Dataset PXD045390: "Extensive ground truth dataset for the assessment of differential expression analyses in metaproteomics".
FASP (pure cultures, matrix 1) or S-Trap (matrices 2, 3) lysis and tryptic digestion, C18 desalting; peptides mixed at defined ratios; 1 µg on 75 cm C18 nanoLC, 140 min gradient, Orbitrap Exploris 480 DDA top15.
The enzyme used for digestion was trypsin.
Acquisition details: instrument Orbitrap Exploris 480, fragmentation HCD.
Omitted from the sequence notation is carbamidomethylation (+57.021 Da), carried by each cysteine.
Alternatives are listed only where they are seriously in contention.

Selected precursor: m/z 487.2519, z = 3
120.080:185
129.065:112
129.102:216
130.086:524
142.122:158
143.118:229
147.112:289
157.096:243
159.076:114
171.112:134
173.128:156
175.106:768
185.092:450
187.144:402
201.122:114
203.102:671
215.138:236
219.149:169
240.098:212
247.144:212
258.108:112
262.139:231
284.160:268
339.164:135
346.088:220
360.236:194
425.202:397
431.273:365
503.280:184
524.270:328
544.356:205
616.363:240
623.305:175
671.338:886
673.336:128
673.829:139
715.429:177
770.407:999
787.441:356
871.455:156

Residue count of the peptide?
Residue count: 13.

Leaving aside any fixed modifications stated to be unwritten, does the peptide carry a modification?
No.

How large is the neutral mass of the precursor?
Using (m/z − 1.00728) × 3, the mass is 1458.734 Da.

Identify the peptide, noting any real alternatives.
LTDDDLDQIAGKR (near certain)

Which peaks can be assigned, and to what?
360.236 y3+, 431.273 y4+, 544.356 y5+, 787.441 y7+, 623.305 y11++, 673.829 y12++, 215.138 b2+, 770.407 y7-NH3+, 187.144 a2+, 346.088 int. DDD
Likely also present: TTVFVYDK (2+, m/z 486.75): 147.112 y1+, 203.102 b2+, 262.139 y2+, 425.202 y3+, 524.270 y4+, 671.338 y5+, 871.455 y7+